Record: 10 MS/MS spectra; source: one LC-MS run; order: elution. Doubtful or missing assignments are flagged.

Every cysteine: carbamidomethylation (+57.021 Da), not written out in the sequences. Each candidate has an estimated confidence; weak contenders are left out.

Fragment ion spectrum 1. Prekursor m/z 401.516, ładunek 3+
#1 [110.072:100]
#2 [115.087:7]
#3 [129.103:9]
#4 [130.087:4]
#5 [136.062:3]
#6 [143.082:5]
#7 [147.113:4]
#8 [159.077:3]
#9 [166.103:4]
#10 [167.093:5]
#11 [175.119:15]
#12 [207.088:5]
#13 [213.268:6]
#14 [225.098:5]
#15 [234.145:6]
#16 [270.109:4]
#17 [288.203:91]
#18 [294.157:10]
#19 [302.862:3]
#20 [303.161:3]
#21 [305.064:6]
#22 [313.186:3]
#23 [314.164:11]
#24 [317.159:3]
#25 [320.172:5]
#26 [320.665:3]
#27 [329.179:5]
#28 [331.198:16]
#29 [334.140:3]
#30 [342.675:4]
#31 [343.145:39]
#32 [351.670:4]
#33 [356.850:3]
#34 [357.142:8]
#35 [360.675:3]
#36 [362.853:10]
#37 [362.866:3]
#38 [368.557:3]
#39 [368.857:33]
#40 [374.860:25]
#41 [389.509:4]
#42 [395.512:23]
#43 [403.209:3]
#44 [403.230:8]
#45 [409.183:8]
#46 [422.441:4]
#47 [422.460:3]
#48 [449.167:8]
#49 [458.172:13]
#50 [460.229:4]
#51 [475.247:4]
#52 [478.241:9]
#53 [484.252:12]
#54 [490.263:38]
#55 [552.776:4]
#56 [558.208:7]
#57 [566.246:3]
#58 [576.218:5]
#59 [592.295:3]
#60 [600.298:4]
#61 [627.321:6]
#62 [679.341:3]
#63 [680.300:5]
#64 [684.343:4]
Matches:
1. HS[Phospho]LTGHSDIR	0.95
Ion assignments: 110.072 = immonium H | 159.077 = TG internal | 175.119 = y1+ | 207.088 = b2-H3PO4+ | 225.098 = HS internal | 288.203 = y2+ | 305.064 = b2+ | 314.164 = y5++ | 320.172 = b3-H3PO4+ | 342.675 = y6++ | 351.670 = b7-H3PO4++ | 357.142 = b6++ | 368.857 = precursor-H3PO4+++ | 395.512 = precursor-H2O+++ | 403.230 = y3+ | 409.183 = b8-H3PO4++ | 449.167 = b8-H2O++ | 458.172 = b8++ | 478.241 = b5-H3PO4+ | 484.252 = y9-H3PO4++ | 490.263 = y4+ | 558.208 = b5-H2O+ | 576.218 = b5+ | 627.321 = y5+ | 684.343 = y6+

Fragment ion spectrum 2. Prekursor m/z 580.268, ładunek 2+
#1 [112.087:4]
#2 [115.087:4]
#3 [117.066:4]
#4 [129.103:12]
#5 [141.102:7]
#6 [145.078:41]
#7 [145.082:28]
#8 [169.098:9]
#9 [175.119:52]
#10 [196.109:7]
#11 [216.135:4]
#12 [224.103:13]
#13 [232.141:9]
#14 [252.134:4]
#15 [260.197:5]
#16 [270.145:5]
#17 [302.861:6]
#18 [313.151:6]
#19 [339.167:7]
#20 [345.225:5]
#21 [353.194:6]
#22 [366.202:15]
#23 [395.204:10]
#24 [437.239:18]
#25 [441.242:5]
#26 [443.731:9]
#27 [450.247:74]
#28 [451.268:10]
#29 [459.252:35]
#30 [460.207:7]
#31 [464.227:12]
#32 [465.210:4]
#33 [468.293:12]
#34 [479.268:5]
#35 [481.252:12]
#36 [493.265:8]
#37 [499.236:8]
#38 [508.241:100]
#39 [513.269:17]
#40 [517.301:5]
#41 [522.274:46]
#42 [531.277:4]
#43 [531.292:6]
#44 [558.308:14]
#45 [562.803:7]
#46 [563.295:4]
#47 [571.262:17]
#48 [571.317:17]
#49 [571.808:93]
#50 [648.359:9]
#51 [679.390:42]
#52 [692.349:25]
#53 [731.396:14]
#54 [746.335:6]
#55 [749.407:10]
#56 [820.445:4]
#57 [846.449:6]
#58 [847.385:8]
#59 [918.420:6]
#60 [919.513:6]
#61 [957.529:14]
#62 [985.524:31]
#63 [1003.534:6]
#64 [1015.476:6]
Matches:
1. GSPATS[Phospho]PHLGR	0.99
Ion assignments: 112.087 = immonium R-NH3 | 117.066 = a2+ | 175.119 = y1+ | 224.103 = b3-H2O+ | 232.141 = y2+ | 252.134 = PAT-H2O internal | 270.145 = PAT internal | 313.151 = b4+ | 345.225 = y3+ | 459.252 = y9-H3PO4++ | 499.236 = y9-H2O++ | 508.241 = y9++ | 531.277 = precursor-H3PO4++ | 571.262 = precursor-H2O++ | 648.359 = y6-H3PO4+ | 746.335 = y6+ | 749.407 = y7-H3PO4+ | 820.445 = y8-H3PO4+ | 847.385 = y7+ | 918.420 = y8+ | 1015.476 = y9+

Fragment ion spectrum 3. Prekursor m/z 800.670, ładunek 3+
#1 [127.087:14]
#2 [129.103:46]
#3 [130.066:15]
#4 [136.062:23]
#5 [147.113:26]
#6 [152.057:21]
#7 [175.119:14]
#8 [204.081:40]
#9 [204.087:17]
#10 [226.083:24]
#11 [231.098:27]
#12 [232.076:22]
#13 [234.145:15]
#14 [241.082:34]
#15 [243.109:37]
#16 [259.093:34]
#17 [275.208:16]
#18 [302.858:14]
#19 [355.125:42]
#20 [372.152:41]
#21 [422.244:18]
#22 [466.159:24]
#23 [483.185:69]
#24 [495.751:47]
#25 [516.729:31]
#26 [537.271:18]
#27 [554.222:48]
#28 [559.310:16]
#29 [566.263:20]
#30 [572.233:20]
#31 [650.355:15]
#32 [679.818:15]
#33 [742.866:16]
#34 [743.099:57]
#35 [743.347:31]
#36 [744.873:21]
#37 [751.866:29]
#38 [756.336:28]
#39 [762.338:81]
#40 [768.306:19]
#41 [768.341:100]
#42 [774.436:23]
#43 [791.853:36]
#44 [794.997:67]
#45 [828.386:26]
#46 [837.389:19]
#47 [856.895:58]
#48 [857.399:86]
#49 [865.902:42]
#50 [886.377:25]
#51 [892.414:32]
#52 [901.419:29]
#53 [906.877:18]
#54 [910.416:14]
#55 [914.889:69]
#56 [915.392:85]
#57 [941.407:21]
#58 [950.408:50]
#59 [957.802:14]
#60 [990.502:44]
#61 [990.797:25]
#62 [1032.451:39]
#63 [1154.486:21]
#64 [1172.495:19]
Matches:
1. EENQAGPEATTS[Phospho]DPQDLDM[Oxidation]KK	0.45
2. EENQAGPEATT[Phospho]SDPQDLDM[Oxidation]KK	0.25
3. EENQAGPEAT[Phospho]TSDPQDLDM[Oxidation]KK	0.25
Ion assignments (top candidate): 129.103 = y1-H2O+ | 147.113 = y1+ | 231.098 = a2+ | 241.082 = b2-H2O+ | 259.093 = b2+ | 275.208 = y2+ | 355.125 = b3-H2O+ | 372.152 = ENQ internal | 422.244 = y3+ | 483.185 = b4-H2O+ | 495.751 = y8++ | 537.271 = y4+ | 554.222 = b5-H2O+ | 572.233 = b5+ | 650.355 = y5+ | 794.997 = precursor-NH3+++ | 837.389 = y15-H3PO4++ | 865.902 = y16-H3PO4++ | 886.377 = y15++ | 901.419 = y17-H3PO4++ | 914.889 = y16++ | 915.392 = y16++ isotope | 941.407 = y17-H2O++ | 950.408 = y17++ | 990.502 = y8+

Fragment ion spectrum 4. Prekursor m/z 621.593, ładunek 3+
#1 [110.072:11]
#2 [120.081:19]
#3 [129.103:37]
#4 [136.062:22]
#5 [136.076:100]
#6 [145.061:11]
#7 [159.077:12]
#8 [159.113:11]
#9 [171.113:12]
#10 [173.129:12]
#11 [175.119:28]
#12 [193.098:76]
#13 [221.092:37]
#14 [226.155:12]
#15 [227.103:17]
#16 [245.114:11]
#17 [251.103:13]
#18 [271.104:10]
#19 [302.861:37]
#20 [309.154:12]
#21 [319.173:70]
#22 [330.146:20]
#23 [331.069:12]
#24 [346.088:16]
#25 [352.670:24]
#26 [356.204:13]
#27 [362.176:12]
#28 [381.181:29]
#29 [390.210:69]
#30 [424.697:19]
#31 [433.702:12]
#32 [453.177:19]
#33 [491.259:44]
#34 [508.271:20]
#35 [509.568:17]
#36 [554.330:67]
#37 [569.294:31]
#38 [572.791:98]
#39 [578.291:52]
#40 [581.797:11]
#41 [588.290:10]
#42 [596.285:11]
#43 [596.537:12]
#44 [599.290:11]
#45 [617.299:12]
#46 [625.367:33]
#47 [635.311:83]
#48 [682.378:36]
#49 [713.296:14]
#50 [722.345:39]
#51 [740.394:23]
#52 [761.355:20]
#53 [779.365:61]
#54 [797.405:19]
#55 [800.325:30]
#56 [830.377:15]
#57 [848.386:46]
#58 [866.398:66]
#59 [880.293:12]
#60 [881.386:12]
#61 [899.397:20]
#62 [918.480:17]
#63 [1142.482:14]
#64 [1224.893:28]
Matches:
1. GYYS[Phospho]PYSVSGSGSTAGSR	0.98
Ion assignments: 136.076 = immonium Y | 145.061 = SG internal | 175.119 = y1+ | 193.098 = a2+ | 221.092 = b2+ | 251.103 = YS internal | 309.154 = y7-H2O++ | 319.173 = y3+ | 331.069 = YS[Phospho] internal | 352.670 = y8-H2O++ | 381.181 = y9-H2O++ | 390.210 = y4+ | 424.697 = y10-H2O++ | 433.702 = y10++ | 453.177 = b4-H3PO4+ | 491.259 = y5+ | 578.291 = y6+ | 617.299 = y7-H2O+ | 635.311 = y7+ | 713.296 = b6-H3PO4+ | 722.345 = y8+ | 761.355 = y9-H2O+ | 779.365 = y9+ | 800.325 = b7-H3PO4+ | 848.386 = y10-H2O+ | 866.398 = y10+ | 880.293 = b7-H2O+ | 899.397 = b8-H3PO4+

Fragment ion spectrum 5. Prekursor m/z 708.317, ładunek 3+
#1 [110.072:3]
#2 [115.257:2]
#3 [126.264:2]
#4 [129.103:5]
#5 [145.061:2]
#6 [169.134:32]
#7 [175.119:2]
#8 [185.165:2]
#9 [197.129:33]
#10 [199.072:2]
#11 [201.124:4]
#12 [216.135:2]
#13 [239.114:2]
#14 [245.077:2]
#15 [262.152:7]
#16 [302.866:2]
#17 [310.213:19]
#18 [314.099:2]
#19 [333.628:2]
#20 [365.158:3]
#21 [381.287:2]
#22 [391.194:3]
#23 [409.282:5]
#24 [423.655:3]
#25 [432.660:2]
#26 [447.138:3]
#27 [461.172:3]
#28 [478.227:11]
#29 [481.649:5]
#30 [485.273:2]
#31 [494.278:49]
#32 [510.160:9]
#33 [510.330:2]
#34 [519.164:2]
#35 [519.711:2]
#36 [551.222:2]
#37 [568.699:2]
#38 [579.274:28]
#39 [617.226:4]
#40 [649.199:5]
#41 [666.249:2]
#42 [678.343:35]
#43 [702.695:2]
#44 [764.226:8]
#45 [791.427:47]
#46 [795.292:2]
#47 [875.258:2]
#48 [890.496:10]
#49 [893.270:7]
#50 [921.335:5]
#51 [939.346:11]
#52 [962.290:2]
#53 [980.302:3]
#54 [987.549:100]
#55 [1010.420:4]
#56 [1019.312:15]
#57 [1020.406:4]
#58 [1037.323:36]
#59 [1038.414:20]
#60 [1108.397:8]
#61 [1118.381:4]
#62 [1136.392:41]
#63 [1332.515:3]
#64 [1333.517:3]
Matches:
1. HTGS[Phospho]GEDESGVPVLVTSESR	0.95
2. HT[Phospho]GSGEDESGVPVLVTSESR	0.05
Ion assignments (top candidate): 110.072 = immonium H | 145.061 = SG internal | 169.134 = VP-CO internal | 175.119 = y1+ | 197.129 = VP internal | 201.124 = VT internal | 239.114 = b2+ | 245.077 = ED internal | 262.152 = y2+ | 310.213 = PVL internal | 333.628 = b7-H3PO4++ | 365.158 = b4-H3PO4+ | 391.194 = y3+ | 409.282 = VPVL internal | 447.138 = b8++ | 478.227 = y4+ | 481.649 = b9-H2O++ | 485.273 = y9-H2O++ | 494.278 = y9++ | 510.160 = b10-H2O++ | 510.330 = PVLVT internal | 519.164 = b10++ | 519.711 = b11-H3PO4++ | 551.222 = b6-H3PO4+ | 568.699 = b11++ | 579.274 = y5+ | 617.226 = b12++ | 649.199 = b6+ | 666.249 = b7-H3PO4+ | 678.343 = y6+ | 764.226 = b7+ | 791.427 = y7+ | 795.292 = b8-H3PO4+ | 875.258 = b8-H2O+ | 890.496 = y8+ | 893.270 = b8+ | 939.346 = b10-H3PO4+ | 962.290 = b9-H2O+ | 980.302 = b9+ | 987.549 = y9+ | 1019.312 = b10-H2O+ | 1037.323 = b10+ | 1038.414 = b11-H3PO4+ | 1108.397 = a11+ | 1118.381 = b11-H2O+ | 1136.392 = b11+ | 1332.515 = b13+ | 1333.517 = b13+ isotope

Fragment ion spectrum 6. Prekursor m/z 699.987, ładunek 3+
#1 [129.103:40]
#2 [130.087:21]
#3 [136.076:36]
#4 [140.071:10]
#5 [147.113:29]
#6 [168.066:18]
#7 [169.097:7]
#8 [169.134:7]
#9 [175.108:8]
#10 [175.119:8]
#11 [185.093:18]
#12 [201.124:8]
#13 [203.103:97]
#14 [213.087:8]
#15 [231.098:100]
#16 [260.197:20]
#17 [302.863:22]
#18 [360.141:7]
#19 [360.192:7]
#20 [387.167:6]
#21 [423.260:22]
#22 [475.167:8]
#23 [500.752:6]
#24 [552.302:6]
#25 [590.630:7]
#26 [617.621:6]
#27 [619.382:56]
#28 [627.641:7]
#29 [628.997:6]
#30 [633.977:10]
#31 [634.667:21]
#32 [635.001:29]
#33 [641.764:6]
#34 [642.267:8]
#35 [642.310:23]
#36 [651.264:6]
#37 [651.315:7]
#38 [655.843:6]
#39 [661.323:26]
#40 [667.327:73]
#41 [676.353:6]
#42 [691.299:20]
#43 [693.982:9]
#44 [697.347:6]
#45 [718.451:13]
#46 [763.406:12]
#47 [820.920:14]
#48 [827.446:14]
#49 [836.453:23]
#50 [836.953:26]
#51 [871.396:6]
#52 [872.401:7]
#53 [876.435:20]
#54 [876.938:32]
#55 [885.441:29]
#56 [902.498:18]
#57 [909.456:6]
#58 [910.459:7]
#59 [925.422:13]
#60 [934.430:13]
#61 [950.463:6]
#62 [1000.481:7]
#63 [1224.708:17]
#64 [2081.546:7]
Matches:
1. TEEDSKS[Phospho]IKS[Phospho]DVPVYLK	0.95
Ion assignments: 129.103 = y1-H2O+ | 130.087 = y1-NH3+ | 136.076 = immonium Y | 147.113 = y1+ | 203.103 = a2+ | 213.087 = b2-H2O+ | 231.098 = b2+ | 260.197 = y2+ | 360.141 = b3+ | 360.192 = PVY internal | 423.260 = y3+ | 475.167 = b4+ | 500.752 = b9-H3PO4++ | 619.382 = y5+ | 641.764 = b11-H3PO4++ | 642.267 = b11-H3PO4++ isotope | 655.843 = y11-H3PO4++ | 667.327 = precursor-H3PO4+++ | 691.299 = b12-H3PO4++ | 693.982 = precursor-H2O+++ | 718.451 = y6+ | 763.406 = y13-H3PO4++ | 820.920 = y14-H3PO4++ | 872.401 = b8-H3PO4+ | 885.441 = y15-H3PO4++ | 902.498 = y8-H3PO4+ | 925.422 = y15-H2O++ | 934.430 = y15++ | 1000.481 = y8+

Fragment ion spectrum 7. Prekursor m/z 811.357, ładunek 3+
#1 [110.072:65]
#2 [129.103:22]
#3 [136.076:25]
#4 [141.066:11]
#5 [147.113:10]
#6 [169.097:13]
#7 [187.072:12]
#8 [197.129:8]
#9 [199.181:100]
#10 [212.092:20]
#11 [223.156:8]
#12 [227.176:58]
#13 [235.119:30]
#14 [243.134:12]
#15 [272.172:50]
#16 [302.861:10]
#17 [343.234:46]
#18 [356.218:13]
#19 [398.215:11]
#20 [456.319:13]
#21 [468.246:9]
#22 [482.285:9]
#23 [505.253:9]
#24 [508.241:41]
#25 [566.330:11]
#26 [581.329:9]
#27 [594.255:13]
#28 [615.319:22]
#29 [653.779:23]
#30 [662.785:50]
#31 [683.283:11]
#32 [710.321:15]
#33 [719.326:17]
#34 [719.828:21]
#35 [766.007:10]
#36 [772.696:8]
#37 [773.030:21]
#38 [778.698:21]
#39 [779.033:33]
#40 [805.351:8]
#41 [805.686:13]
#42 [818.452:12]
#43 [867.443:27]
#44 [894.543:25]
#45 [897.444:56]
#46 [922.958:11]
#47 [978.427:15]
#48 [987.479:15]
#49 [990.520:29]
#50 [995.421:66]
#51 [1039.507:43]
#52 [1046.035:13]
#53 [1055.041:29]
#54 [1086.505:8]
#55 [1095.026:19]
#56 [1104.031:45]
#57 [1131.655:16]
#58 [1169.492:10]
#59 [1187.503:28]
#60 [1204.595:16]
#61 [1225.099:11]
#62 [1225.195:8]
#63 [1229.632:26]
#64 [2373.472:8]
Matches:
1. HPAEEPEYAYHIPSSLDGS[Phospho]PR	0.80
2. anything else	0.20
Ion assignments: 110.072 = immonium H | 136.076 = immonium Y | 235.119 = b2+ | 272.172 = y2+ | 398.215 = y4-H3PO4+ | 594.255 = b10++ | 653.779 = b11-H2O++ | 662.785 = b11++ | 710.321 = b12-H2O++ | 719.326 = b12++ | 719.828 = b12++ isotope | 778.698 = precursor-H3PO4+++ | 779.033 = precursor-H3PO4+++ isotope | 805.351 = precursor-H2O+++ | 805.686 = precursor-NH3+++ | 897.444 = y9-H3PO4+ | 995.421 = y9+ | 1169.492 = b10-H2O+ | 1187.503 = b10+

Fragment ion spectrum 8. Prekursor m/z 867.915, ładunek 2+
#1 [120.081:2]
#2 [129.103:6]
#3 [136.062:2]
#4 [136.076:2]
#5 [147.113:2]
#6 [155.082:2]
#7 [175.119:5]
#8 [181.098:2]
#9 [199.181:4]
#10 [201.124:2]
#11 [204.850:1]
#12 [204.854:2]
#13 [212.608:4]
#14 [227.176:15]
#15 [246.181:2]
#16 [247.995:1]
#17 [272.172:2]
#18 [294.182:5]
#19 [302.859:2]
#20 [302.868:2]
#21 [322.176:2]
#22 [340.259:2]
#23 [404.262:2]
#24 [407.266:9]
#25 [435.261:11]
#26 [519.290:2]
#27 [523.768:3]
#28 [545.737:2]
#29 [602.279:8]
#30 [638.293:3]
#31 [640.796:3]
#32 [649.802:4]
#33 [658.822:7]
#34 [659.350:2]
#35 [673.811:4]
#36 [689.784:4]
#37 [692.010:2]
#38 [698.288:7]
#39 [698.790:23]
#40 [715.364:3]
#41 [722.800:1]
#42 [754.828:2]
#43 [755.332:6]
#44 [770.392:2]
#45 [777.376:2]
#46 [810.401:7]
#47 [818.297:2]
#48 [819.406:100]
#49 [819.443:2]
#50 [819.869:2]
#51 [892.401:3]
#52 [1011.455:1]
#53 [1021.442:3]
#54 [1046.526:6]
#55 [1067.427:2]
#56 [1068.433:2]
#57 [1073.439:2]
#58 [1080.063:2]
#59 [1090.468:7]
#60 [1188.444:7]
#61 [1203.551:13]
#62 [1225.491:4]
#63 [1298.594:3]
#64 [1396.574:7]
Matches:
1. LLLPGSSPSS[Phospho]PEDEVK	0.65
2. LLLPGSSPS[Phospho]SPEDEVK	0.15
3. LLLPGSS[Phospho]PSSPEDEVK	0.05
Ion assignments (top candidate): 129.103 = y1-H2O+ | 147.113 = y1+ | 199.181 = a2+ | 227.176 = b2+ | 246.181 = y2+ | 340.259 = b3+ | 698.288 = y13++ | 754.828 = y14++ | 1067.427 = y9+ | 1068.433 = y9+ isotope

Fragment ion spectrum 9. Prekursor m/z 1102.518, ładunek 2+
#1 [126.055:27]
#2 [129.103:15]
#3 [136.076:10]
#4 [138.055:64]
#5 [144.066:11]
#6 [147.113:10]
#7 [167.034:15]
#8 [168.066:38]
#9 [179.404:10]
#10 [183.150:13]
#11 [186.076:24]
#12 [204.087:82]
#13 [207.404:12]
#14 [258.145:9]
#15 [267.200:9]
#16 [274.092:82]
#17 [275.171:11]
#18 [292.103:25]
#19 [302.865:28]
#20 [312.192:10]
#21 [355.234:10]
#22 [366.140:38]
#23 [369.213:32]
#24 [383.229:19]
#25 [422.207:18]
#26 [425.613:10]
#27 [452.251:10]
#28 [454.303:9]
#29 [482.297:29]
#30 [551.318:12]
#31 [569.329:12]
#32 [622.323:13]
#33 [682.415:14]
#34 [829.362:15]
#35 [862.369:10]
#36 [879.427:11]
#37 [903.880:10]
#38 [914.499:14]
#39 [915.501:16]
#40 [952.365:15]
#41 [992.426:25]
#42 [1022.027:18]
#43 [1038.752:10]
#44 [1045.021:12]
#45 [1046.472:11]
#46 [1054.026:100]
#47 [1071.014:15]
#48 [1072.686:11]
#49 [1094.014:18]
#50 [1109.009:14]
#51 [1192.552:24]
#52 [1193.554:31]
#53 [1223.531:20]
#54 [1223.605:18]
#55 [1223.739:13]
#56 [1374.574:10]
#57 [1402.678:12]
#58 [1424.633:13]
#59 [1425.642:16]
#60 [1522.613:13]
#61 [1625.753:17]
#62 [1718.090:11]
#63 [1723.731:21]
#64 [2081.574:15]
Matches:
1. LPTAVSLYS[Phospho]PTDEQSIM[Oxidation]QK	0.99
Ion assignments: 129.103 = y1-H2O+ | 136.076 = immonium Y | 147.113 = y1+ | 183.150 = a2+ | 258.145 = y2-NH3+ | 275.171 = y2+ | 312.192 = b3+ | 355.234 = a4+ | 369.213 = PTAV internal | 383.229 = b4+ | 422.207 = y3+ | 454.303 = a5+ | 482.297 = b5+ | 551.318 = b6-H2O+ | 569.329 = b6+ | 622.323 = y5+ | 682.415 = b7+ | 879.427 = y7+ | 914.499 = b9-H3PO4+ | 915.501 = b9-H3PO4+ isotope | 1192.552 = y10+ | 1193.554 = y10+ isotope | 1424.633 = y12-H3PO4+ | 1425.642 = y12-H3PO4+ isotope | 1522.613 = y12+

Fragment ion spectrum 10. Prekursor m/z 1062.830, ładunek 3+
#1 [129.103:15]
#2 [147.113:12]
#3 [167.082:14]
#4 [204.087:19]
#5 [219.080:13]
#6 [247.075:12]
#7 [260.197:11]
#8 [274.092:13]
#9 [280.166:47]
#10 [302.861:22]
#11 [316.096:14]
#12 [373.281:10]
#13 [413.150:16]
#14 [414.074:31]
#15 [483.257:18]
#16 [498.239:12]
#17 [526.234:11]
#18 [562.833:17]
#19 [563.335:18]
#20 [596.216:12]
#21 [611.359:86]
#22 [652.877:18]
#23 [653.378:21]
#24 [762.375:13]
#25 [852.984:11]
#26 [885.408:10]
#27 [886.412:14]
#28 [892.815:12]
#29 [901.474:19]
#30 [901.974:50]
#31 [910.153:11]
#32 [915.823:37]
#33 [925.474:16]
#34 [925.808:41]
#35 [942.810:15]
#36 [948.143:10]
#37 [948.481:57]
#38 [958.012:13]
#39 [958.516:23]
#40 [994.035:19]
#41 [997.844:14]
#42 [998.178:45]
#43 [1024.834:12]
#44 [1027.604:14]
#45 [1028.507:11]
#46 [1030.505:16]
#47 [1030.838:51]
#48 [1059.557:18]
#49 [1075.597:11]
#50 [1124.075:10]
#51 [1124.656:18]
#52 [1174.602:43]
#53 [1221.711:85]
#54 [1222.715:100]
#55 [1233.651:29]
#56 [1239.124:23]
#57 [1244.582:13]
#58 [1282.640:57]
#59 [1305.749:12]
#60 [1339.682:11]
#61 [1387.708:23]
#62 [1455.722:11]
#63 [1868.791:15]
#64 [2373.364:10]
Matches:
1. DMS[Phospho]PLSETEMALGKDVT[Phospho]PPPETEVVLIK	0.90
Ion assignments: 129.103 = y1-H2O+ | 147.113 = y1+ | 219.080 = a2+ | 247.075 = b2+ | 260.197 = y2+ | 316.096 = b3-H3PO4+ | 373.281 = y3+ | 413.150 = b4-H3PO4+ | 414.074 = b3+ | 526.234 = b5-H3PO4+ | 562.833 = y10++ | 563.335 = y10++ isotope | 611.359 = y11++ | 652.877 = y12-H3PO4++ | 653.378 = y12-H3PO4++ isotope | 901.474 = y16++ | 958.012 = y17++ | 958.516 = y17++ isotope | 1027.604 = y9+ | 1124.656 = y10+ | 1221.711 = y11+ | 1222.715 = y11+ isotope

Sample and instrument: organism=Homo sapiens. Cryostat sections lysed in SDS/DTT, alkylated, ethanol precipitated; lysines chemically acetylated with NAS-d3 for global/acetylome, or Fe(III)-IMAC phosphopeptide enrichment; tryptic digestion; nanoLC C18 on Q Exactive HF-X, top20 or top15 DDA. Sample conditions: material: brain tissue, entorhinal cortex; clinical group: Alzheimer's disease (Braak stage III-IV); extract: Fe(III)-IMAC phosphopeptide enrichment. Proteins were digested with trypsin. Ions fragmented via HCD.